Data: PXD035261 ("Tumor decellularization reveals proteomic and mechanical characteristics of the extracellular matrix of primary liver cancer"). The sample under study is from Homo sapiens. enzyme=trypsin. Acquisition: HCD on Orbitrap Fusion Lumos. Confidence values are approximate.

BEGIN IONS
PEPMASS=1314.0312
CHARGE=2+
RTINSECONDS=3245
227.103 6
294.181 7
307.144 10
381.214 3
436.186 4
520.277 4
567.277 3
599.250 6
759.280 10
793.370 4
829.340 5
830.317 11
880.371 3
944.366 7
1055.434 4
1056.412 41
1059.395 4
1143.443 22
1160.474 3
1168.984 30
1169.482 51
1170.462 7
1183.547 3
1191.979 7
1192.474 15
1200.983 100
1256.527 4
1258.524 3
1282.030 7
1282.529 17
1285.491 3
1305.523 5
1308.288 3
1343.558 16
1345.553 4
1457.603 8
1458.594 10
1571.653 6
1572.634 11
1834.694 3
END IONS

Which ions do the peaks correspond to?
y2 +C[+57.0215]K at 307.144; y3 +E at 436.186; y4 +Y at 599.250; y5 +C[+57.0215] at 759.280; y6 +A at 830.317; y8 +PE at 1056.412; y9 +S at 1143.443; y10 +L at 1256.527; y11 +S at 1343.558; y12 +N at 1457.603; y13 +D at 1572.634; y15 +M[+15.9949]D at 1834.694; y21++ at 1200.983; b2 +PE at 227.103; b5 +PPV at 520.277; b8 +SGE at 793.370; b10 +M[+15.9949]D at 1055.434; b11 +D at 1170.462; b15 at 1571.653; y21-CH4SO++ at 1168.984; y21-H2O++ at 1191.979; y21-NH3++ at 1192.474; precursor-CH4SO++ at 1282.030; precursor-NH3++ at 1305.523; internal PPV at 294.181; internal PPVS at 381.214; internal PPVSGE at 567.277; y21-CH4SO++ M+1 at 1169.482; precursor-CH4SO++ M+1 at 1282.529; y12 M+1 at 1458.594

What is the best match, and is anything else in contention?
1. PEPPVSGEM[+15.9949]DDNSLSPEAC[+57.0215]YEC[+57.0215]K (confidence 0.99)

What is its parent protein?
Fibrillin-1 (FBN1, P35555), residues 2697 to 2719.

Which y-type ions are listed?
y2, y3, y4, y5, y6, y8, y9, y10, y11, y12, y13, y15 and y21.